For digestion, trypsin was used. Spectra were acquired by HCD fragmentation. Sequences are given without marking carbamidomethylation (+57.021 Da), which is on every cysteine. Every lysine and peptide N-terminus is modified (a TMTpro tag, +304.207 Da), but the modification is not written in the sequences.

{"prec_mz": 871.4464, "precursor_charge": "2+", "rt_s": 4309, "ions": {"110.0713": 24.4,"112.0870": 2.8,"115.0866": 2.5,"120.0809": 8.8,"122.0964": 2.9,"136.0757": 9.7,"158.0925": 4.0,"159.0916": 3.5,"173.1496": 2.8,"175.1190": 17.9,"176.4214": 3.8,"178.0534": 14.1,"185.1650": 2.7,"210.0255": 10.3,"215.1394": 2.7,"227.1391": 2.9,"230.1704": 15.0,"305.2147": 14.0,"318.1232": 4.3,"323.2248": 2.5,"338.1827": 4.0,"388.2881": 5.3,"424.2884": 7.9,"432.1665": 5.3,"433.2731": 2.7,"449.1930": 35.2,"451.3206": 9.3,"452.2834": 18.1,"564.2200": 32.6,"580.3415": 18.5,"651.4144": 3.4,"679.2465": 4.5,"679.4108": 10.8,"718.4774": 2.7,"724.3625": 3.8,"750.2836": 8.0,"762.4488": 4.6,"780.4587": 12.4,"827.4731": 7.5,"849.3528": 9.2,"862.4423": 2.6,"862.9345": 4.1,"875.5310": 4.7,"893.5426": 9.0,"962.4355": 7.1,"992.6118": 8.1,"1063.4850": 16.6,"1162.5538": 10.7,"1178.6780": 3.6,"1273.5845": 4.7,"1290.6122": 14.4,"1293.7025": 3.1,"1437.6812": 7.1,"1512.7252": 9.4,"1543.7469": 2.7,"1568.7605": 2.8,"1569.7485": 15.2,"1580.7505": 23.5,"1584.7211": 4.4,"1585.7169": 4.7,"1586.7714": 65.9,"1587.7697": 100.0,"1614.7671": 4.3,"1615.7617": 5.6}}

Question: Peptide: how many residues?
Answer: Number of residues: 12.

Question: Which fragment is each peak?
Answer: imm R-NH3 = 112.09, imm F = 120.08, y1-NH3+ = 158.09, y1+ = 175.12, int. TI = 215.14, tag ion = 305.21, y2-NH3+ = 318.12, a1+ = 424.29, y3-NH3+ = 432.17, y3+ = 449.19, b1+ = 452.28, y4+ = 564.22, b2+ = 580.34, a3+ = 651.41, y5+ = 679.25, b3+ = 679.41, y6+ = 750.28, b4-H2O+ = 762.45, b4+ = 780.46, y7+ = 849.35, precursor-H2O++ = 862.44, precursor-NH3++ = 862.93, b5-H2O+ = 875.53, b5+ = 893.54, y8+ = 962.44, b6+ = 992.61, y9+ = 1063.49, y10+ = 1162.55, b8+ = 1178.68, y11-NH3+ = 1273.58, y11+ = 1290.61, b9+ = 1293.70

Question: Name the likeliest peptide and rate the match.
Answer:
1. FQVTIVADDNCR, secure, 99%

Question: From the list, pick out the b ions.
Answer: b1, b2, b3, b4, b5, b6, b8 and b9.

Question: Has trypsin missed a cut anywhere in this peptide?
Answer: No, none.

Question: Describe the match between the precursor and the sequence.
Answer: A theoretical m/z of 871.4468 puts the error at -0.4 ppm.

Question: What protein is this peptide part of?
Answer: Popeye domain-containing protein 1 (Popdc1, Q9ES83, Mus musculus), residues 215 to 226.